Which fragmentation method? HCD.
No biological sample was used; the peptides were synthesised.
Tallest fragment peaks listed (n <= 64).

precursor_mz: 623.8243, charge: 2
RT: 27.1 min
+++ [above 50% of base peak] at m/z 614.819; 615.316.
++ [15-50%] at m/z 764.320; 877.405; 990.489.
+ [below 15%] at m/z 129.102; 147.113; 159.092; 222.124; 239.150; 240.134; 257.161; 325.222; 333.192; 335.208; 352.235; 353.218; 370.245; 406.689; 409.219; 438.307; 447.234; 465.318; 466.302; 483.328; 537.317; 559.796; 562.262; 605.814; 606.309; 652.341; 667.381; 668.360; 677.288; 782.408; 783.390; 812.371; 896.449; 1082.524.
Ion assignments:
* 147.113 = y1 +K
* 333.192 = y2 +W
* 447.234 = y3 +N
* 562.262 = y4 +D
* 677.288 = y5 +D
* 764.320 = y6 +S
* 877.405 = y7 +L
* 990.489 = y8 +L
* 559.796 = y9^2+ +K
* 257.161 = b2 +QK
* 370.245 = b3 +L
* 483.328 = b4 +L
* 129.102 = y1-H2O
* 239.150 = b2-H2O
* 240.134 = b2-NH3
* 352.235 = b3-H2O
* 353.218 = b3-NH3
* 465.318 = b4-H2O
* 466.302 = b4-NH3
* 667.381 = b6-H2O
* 668.360 = b6-NH3
* 782.408 = b7-H2O
* 783.390 = b7-NH3
* 896.449 = b8-H2O
* 1082.524 = b9-H2O
* 614.819 = precursor-H2O^2+
* 615.316 = precursor-NH3^2+
* 159.092 = Imm-W
ID: QKLLSDDNWK [secure]
Molecular formula: C55H87N15O18
Monoisotopic mass: 1245.6354 Da
Precursor mass error: -1.0 ppm
Share of listed intensity explained: 93%
Neutral mass: 1245.634 Da
Residues whose order the peaks leave open: none